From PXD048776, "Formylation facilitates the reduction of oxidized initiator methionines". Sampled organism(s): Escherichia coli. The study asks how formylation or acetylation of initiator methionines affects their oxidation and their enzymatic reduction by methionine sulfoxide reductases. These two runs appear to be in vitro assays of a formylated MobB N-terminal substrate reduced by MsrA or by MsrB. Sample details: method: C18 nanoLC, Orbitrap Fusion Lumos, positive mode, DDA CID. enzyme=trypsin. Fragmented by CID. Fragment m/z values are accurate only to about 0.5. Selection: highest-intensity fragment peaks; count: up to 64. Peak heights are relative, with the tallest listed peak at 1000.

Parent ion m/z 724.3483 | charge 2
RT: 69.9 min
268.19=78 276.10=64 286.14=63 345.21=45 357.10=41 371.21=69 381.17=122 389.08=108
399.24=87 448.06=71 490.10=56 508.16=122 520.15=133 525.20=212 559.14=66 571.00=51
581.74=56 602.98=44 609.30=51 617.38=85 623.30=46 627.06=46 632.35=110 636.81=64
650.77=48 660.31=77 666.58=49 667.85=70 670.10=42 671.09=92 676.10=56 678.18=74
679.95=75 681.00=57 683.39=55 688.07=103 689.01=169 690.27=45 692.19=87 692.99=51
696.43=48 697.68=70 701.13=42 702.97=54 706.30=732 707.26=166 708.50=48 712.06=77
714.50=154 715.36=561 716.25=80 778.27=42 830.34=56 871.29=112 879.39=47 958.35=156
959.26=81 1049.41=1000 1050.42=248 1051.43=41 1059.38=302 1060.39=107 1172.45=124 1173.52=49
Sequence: M[Oxidation]QLTSFTDYGLR
Chance of being right: 99%
Precursor mass error: +0.5 ppm
Intensity explained: 38%
Bond coverage: 8 of 11
Organism: Escherichia coli
Observed mass: 1446.682 Da
Stretches of unproven order: F6-T7, G10-R12
Ions assigned: 345.21 (y3 +GLR), 508.16 (y4 +Y), 623.30 (y5 +D), 871.29 (y7 +FT), 958.35 (y8 +S), 1059.38 (y9 +T), 1172.45 (y10 +L), 650.77 (y11^2+ +Q), 276.10 (b2 +M[Oxidation]Q), 389.08 (b3 +L), 490.10 (b4 +T), 371.21 (b3-H2O), 559.14 (b5-H2O), 706.30 (b6-H2O), 715.36 (precursor-H2O^2+), 959.26 (y8 isotope), 1060.39 (y9 isotope), 1173.52 (y10 isotope)